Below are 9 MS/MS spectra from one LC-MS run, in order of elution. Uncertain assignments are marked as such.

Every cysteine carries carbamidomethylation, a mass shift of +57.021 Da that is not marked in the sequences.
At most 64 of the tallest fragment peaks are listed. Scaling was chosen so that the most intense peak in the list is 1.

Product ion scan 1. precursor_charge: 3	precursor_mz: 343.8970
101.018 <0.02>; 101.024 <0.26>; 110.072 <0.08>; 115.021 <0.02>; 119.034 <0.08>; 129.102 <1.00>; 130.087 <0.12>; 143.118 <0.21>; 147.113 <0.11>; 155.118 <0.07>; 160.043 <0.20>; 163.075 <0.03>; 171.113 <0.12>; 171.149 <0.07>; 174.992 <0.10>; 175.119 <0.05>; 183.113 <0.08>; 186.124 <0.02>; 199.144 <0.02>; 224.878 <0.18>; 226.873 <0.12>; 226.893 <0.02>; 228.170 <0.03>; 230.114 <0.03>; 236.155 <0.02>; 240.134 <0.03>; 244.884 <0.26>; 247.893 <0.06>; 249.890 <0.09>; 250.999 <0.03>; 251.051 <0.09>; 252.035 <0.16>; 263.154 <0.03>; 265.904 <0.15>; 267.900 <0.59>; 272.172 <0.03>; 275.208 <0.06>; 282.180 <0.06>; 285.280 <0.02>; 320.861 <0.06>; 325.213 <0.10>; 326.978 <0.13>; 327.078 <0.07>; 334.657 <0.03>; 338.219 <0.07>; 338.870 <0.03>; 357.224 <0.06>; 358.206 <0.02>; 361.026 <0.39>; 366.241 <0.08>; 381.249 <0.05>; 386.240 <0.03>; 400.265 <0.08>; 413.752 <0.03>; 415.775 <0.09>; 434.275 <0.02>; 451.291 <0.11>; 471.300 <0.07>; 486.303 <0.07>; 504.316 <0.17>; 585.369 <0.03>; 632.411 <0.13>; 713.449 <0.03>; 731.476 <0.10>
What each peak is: 129.102 is y1-H2O | 130.087 is y1-NH3 | 147.113 is y1 | 183.113 is b2-NH3 | 275.208 is y2 | 282.180 is b3-NH3 | 338.219 is precursor-NH3^3+ | 366.241 is y6^2+ | 381.249 is b4-NH3 | 386.240 is y3-NH3 | 415.775 is y7^2+ | 451.291 is y8^2+ | 486.303 is y4-H2O | 504.316 is y4 | 632.411 is y5 | 731.476 is y6
Best match: KAVVKTQKK
How sure: high
Other candidates: n/a
Precursor error: -1.4 ppm
Explained intensity: 34%
Species: Homo sapiens
Precursor neutral mass: 1028.669 Da

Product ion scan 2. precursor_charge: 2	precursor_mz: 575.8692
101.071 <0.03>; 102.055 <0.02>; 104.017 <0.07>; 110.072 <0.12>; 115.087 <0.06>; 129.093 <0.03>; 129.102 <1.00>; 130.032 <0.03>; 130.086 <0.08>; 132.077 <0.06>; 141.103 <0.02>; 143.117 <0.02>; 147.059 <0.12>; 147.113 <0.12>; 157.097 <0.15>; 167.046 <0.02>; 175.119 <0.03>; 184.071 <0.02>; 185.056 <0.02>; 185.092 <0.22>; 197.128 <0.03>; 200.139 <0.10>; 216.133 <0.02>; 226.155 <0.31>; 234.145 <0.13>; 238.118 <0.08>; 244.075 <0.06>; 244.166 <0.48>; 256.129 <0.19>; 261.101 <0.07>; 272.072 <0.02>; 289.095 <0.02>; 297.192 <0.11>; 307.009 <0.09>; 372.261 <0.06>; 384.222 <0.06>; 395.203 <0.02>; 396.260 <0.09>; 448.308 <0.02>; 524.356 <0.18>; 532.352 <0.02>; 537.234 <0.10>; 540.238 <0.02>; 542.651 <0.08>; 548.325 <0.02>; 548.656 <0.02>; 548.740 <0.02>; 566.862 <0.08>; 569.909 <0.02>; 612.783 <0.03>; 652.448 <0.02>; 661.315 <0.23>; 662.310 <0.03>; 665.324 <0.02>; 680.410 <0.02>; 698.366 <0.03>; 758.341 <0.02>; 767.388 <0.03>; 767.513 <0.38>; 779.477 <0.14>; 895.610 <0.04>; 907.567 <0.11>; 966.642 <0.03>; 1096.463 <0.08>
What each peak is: 129.102 is y1-H2O | 130.086 is y1-NH3 | 147.113 is y1 | 157.097 is a2 | 185.092 is b2 | 226.155 is y2-H2O | 238.118 is b3-H2O | 244.166 is y2 | 256.129 is b3 | 297.192 is internal PAK | 372.261 is y3 | 384.222 is b4 | 396.260 is internal PKAV | 448.308 is y8^2+ | 524.356 is internal PKAVK | 532.352 is y10^2+ | 566.862 is precursor-H2O^2+ | 680.410 is b7 | 767.513 is y7 | 779.477 is b8 | 895.610 is y8 | 907.567 is b9 | 966.642 is y9
Best match: SPAKPKAVKPK
How sure: high
Other candidates: n/a
Precursor error: +0.4 ppm
Explained intensity: 66%
Species: Homo sapiens
Precursor neutral mass: 1149.724 Da

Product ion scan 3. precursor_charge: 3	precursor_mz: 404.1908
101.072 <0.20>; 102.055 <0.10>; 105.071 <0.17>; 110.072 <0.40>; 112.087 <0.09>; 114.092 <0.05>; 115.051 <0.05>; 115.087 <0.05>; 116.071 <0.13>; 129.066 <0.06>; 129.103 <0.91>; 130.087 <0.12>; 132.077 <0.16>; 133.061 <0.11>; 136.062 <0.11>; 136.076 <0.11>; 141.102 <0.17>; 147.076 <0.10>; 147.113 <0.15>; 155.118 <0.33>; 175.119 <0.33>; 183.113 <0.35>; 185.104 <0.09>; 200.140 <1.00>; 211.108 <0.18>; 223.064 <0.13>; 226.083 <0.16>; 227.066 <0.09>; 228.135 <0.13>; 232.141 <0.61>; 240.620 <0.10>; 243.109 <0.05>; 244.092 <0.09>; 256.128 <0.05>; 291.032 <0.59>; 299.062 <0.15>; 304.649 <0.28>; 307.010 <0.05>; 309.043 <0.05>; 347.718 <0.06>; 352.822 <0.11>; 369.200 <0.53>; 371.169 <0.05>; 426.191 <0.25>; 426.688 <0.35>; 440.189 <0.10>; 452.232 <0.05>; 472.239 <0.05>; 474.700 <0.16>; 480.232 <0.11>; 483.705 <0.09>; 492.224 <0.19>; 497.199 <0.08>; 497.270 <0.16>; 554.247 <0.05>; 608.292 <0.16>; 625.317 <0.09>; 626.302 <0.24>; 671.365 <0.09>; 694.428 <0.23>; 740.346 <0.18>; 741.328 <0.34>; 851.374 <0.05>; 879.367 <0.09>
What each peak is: 101.072 is imm(Q) | 110.072 is imm(H) | 112.087 is imm(R-NH3) | 175.119 is y1 | 185.104 is y3^2+ | 200.140 is a2 | 211.108 is b2-NH3 | 228.135 is b2 | 232.141 is y2 | 240.620 is y4-NH3^2+ | 243.109 is internal NQ | 244.092 is internal QD | 369.200 is y3 | 371.169 is y6^2+ | 426.191 is y7-H2O^2+ | 426.688 is y7-NH3^2+ | 480.232 is y4-NH3 | 483.705 is y8-NH3^2+ | 492.224 is y8^2+ | 626.302 is y5 | 741.328 is y6 | 851.374 is y7-H2O
Best match: NLNQDQ[Deamidated]QHGR
How sure: low
Other candidates: NLNQDQQ[Deamidated]HGR - very low; NLN[Deamidated]QDQQHGR - very low; NLNQ[Deamidated]DQQHGR - very low
The site of the modification is ambiguous.
Species: Homo sapiens
Precursor neutral mass: 1209.551 Da

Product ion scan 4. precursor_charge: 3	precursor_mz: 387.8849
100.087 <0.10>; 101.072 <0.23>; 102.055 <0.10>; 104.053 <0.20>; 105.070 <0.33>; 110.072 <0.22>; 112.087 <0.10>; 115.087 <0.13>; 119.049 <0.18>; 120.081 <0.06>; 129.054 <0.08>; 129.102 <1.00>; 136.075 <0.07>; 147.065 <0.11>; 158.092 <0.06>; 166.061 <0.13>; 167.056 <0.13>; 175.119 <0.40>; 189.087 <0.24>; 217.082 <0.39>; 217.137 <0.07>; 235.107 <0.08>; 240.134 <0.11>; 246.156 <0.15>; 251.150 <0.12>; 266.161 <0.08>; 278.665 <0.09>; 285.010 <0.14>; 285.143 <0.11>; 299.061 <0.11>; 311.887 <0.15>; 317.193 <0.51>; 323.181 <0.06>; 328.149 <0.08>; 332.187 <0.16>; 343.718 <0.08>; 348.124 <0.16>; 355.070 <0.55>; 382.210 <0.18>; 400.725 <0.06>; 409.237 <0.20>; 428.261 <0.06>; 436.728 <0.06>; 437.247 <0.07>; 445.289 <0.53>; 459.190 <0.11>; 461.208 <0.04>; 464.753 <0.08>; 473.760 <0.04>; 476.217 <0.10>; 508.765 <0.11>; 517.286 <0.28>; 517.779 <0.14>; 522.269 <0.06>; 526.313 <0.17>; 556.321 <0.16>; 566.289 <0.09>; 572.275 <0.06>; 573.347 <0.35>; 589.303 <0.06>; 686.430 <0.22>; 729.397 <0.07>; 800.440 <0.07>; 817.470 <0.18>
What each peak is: 101.072 is imm(Q) | 102.055 is imm(E) | 104.053 is imm(M) | 112.087 is imm(R-NH3) | 158.092 is y1-NH3 | 175.119 is y1 | 189.087 is internal SE-CO | 217.082 is internal SE | 246.156 is y2 | 278.665 is y5-NH3^2+ | 317.193 is y3 | 328.149 is b3-NH3 | 343.718 is y6^2+ | 348.124 is internal SEM | 382.210 is precursor-NH3^3+ | 400.725 is y7-NH3^2+ | 409.237 is y7^2+ | 428.261 is y4-NH3 | 445.289 is y4 | 459.190 is b4-NH3 | 461.208 is internal SEML | 464.753 is y8-H2O^2+ | 473.760 is y8^2+ | 476.217 is b4 | 508.765 is y9-NH3^2+ | 556.321 is y5-NH3 | 572.275 is b5-NH3 | 573.347 is y5 | 589.303 is b5 | 686.430 is y6 | 800.440 is y7-NH3 | 817.470 is y7
Best match: KSEMLQKAAR
How sure: high
Other candidates: n/a
Precursor error: -0.6 ppm
Explained intensity: 51%
Species: Homo sapiens
Precursor neutral mass: 1160.633 Da

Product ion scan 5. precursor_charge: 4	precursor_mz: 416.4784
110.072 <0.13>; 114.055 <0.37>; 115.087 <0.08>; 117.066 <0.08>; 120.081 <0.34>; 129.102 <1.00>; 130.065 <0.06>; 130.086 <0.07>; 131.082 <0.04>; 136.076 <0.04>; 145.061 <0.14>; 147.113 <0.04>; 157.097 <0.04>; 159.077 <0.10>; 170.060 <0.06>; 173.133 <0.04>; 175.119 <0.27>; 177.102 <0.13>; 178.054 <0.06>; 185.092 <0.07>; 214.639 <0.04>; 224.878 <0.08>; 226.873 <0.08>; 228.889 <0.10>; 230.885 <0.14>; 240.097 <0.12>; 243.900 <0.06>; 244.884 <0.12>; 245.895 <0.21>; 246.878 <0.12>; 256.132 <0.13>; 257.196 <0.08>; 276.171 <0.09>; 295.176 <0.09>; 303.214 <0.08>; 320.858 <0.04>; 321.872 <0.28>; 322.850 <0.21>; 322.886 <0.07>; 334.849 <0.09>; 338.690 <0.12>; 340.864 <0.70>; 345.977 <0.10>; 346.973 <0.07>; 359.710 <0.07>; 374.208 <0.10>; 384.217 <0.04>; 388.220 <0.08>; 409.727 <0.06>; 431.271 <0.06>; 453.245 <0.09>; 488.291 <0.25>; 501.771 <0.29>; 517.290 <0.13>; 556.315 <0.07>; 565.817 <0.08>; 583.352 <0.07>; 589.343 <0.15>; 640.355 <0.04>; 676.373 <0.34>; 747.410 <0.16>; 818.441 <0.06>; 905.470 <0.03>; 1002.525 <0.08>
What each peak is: 114.055 is b1 | 120.081 is imm(F) | 175.119 is y1 | 240.097 is b3-H2O | 295.176 is y5^2+ | 303.214 is y2 | 334.849 is y10^3+ | 338.690 is y6^2+ | 374.208 is y7^2+ | 409.727 is y8^2+ | 431.271 is y3 | 453.245 is y9^2+ | 488.291 is y4 | 501.771 is y10^2+ | 517.290 is y15^3+ | 565.817 is y11^2+ | 589.343 is y5 | 676.373 is y6 | 747.410 is y7 | 818.441 is y8 | 905.470 is y9 | 1002.525 is y10
Best match: [Acetyl]-ASGFKKPSAASTGQKR
How sure: high
Other candidates: n/a
Precursor error: -0.3 ppm
Explained intensity: 39%
Species: Homo sapiens
Precursor neutral mass: 1661.884 Da

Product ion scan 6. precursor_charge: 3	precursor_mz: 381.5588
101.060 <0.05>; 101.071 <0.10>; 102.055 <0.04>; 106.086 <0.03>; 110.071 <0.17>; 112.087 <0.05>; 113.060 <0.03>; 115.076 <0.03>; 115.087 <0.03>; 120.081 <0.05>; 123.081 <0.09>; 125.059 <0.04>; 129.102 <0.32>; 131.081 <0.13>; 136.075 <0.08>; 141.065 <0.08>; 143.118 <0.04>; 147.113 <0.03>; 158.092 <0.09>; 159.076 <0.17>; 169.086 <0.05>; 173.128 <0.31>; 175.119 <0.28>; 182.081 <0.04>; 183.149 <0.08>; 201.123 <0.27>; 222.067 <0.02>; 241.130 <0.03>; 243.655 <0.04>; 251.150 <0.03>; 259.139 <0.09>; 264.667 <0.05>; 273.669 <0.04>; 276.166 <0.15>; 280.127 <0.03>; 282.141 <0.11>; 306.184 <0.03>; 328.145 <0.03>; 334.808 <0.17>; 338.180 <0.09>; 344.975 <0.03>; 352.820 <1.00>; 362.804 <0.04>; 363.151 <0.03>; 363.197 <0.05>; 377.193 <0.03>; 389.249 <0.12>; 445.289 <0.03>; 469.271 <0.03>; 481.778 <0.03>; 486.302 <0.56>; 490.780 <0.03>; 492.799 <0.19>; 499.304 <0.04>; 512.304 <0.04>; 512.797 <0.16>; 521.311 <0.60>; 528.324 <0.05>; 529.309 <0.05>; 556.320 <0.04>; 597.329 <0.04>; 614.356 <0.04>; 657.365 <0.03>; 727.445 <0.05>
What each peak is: 101.071 is imm(Q) | 112.087 is imm(R-NH3) | 131.081 is a2 | 141.065 is b2-H2O | 158.092 is y1-NH3 | 159.076 is b2 | 175.119 is y1 | 243.655 is y4^2+ | 259.139 is y2-NH3 | 276.166 is y2 | 389.249 is y3 | 469.271 is y4-NH3 | 486.302 is y4 | 492.799 is y8^2+ | 512.304 is y9-H2O^2+ | 512.797 is y9-NH3^2+ | 521.311 is y9^2+ | 529.309 is b5 | 597.329 is y5-NH3 | 614.356 is y5 | 657.365 is b6 | 727.445 is y6
Best match: TGTRLQPLTR
How sure: high
Other candidates: n/a
Precursor error: -1.9 ppm
Explained intensity: 45%
Species: Homo sapiens
Precursor neutral mass: 1141.655 Da

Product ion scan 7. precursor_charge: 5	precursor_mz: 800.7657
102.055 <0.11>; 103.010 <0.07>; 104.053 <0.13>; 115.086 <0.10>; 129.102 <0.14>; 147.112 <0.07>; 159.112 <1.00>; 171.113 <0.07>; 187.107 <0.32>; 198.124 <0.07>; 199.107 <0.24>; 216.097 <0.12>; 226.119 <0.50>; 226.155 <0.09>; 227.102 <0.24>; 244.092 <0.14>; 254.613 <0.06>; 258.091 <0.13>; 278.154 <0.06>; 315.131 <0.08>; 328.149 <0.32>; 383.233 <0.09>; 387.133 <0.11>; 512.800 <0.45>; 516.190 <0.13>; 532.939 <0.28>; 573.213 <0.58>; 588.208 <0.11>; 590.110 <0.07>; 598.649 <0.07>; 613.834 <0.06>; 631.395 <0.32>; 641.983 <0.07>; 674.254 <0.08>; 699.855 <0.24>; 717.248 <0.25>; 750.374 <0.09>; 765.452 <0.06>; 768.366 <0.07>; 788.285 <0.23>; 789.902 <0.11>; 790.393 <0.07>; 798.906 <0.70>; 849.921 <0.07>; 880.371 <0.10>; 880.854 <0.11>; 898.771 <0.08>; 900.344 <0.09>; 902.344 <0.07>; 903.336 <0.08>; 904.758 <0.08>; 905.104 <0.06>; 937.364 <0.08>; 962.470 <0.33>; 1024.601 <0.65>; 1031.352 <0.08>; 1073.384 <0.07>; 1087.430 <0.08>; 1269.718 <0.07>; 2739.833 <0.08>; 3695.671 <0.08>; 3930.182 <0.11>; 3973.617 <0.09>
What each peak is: 102.055 is imm(E) | 104.053 is imm(M) | 129.102 is y1-H2O | 147.112 is y1 | 159.112 is a2 | 171.113 is internal TP-CO | 187.107 is b2 | 198.124 is internal PQ-CO | 199.107 is internal TP | 216.097 is internal NE-CO | 226.119 is internal PQ | 226.155 is internal PK | 227.102 is internal PE | 244.092 is internal NE | 258.091 is internal PC | 278.154 is y2 | 315.131 is internal NEA | 328.149 is internal PET | 387.133 is internal PCE | 512.800 is y9^2+ | 532.939 is y15^3+ | 573.213 is internal PTGDSD | 588.208 is internal PCESN | 613.834 is y11^2+ | 631.395 is y5 | 641.983 is y18^3+ | 699.855 is y13^2+ | 717.248 is internal PCESNE | 750.374 is y14^2+ | 789.902 is y15-H2O^2+ | 790.393 is y15-NH3^2+ | 798.906 is y15^2+ | 903.336 is b8 | 904.758 is y25^3+ | 962.470 is y18^2+ | 1024.601 is y9
Best match: SVPCESNEANEANEANKTMPETPTGDSDPQPAPKKMK
How sure: fairly high
Other candidates: n/a
Precursor error: -0.3 ppm
Explained intensity: 78%
Species: Homo sapiens
Precursor neutral mass: 3998.792 Da

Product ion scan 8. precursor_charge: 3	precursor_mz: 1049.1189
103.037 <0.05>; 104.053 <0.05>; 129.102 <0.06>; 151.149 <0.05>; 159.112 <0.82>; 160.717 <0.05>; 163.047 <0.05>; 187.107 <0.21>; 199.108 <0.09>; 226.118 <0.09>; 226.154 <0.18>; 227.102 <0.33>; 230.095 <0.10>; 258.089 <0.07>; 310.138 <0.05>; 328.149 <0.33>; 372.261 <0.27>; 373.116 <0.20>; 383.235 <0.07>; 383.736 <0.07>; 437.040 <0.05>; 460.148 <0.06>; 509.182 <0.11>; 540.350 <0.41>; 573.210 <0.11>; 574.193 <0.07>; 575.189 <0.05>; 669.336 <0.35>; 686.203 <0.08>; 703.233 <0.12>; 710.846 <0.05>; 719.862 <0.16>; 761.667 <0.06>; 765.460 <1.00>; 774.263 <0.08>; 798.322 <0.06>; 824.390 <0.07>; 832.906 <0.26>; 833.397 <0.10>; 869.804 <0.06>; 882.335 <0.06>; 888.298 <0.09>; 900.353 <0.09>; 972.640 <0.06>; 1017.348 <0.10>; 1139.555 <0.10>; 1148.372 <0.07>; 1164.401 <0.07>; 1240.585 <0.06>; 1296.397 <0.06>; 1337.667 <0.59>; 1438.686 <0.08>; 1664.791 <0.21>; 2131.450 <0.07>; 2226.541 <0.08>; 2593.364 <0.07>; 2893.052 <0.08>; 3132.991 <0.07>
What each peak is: 104.053 is imm(M) | 129.102 is y1-H2O | 159.112 is a2 | 187.107 is b2 | 199.108 is internal TP | 226.118 is internal PQ | 226.154 is internal PK | 227.102 is internal PE | 230.095 is internal PC-CO | 258.089 is internal PC | 310.138 is internal PET-H2O | 328.149 is internal PET | 372.261 is y3 | 373.116 is internal PCD | 383.235 is y7^2+ | 460.148 is internal PCDS | 540.350 is y5 | 573.210 is internal PTGDSD | 574.193 is internal PCDSN | 669.336 is y13^2+ | 703.233 is internal PCDSNE | 710.846 is y14-H2O^2+ | 719.862 is y14^2+ | 765.460 is y7 | 824.390 is y16-NH3^2+ | 832.906 is y16^2+ | 1139.555 is y11 | 1337.667 is y13 | 1664.791 is y16
Best match: SVPCDSNEANEMM[Oxidation]PETPTGDSDPQPAPKK
How sure: low
Other candidates: SVPCDSNEANEM[Oxidation]MPETPTGDSDPQPAPKK - low
The site of the modification is ambiguous.
Species: Homo sapiens
Precursor neutral mass: 3144.335 Da

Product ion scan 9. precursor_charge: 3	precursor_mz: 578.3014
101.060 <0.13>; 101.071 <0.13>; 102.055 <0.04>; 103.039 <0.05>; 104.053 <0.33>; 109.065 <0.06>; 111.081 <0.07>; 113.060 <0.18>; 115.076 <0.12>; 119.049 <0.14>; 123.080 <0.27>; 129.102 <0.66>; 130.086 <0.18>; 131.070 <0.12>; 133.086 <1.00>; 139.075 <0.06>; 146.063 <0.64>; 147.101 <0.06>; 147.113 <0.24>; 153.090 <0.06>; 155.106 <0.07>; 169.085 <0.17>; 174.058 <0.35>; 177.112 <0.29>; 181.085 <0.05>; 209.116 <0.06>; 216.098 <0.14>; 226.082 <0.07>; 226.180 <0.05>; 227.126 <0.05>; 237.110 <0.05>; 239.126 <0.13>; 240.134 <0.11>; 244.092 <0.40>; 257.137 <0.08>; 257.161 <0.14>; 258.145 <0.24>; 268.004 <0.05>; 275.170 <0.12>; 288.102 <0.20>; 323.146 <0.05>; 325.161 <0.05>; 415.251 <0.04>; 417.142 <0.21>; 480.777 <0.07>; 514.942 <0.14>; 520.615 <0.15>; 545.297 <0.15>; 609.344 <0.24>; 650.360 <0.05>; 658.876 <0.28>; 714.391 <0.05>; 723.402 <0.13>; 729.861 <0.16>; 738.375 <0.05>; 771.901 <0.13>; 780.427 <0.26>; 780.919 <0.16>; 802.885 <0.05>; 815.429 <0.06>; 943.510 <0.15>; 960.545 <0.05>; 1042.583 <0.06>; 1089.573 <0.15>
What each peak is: 101.071 is imm(Q) | 102.055 is imm(E) | 104.053 is imm(M) | 129.102 is y1-H2O | 130.086 is y1-NH3 | 146.063 is a1 | 147.113 is y1 | 174.058 is b1 | 216.098 is internal NE-CO | 226.082 is internal NE-H2O | 244.092 is internal NE | 257.161 is y2-H2O | 258.145 is y2-NH3 | 275.170 is y2 | 288.102 is b2 | 417.142 is b3 | 480.777 is y8^2+ | 520.615 is y13^3+ | 545.297 is y9^2+ | 609.344 is y10^2+ | 650.360 is y11-NH3^2+ | 658.876 is y11^2+ | 714.391 is y12-H2O^2+ | 723.402 is y12^2+ | 729.861 is b12^2+ | 771.901 is y13-NH3^2+ | 780.427 is y13^2+ | 943.510 is y8-NH3 | 960.545 is y8
Best match: [Acetyl]-MNEVKESLRSIEQK
How sure: high
Other candidates: n/a
Precursor error: -0.1 ppm
Explained intensity: 58%
Species: Homo sapiens
Precursor neutral mass: 1731.882 Da

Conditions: Organism: Homo sapiens. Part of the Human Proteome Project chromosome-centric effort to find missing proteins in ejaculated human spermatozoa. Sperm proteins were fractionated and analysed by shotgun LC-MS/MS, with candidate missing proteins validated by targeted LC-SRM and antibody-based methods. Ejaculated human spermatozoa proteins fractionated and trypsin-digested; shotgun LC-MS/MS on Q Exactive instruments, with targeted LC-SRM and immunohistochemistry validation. Sample details: material: ejaculated spermatozoa. Peptides were generated by digestion with trypsin. Fragmentation was carried out by HCD.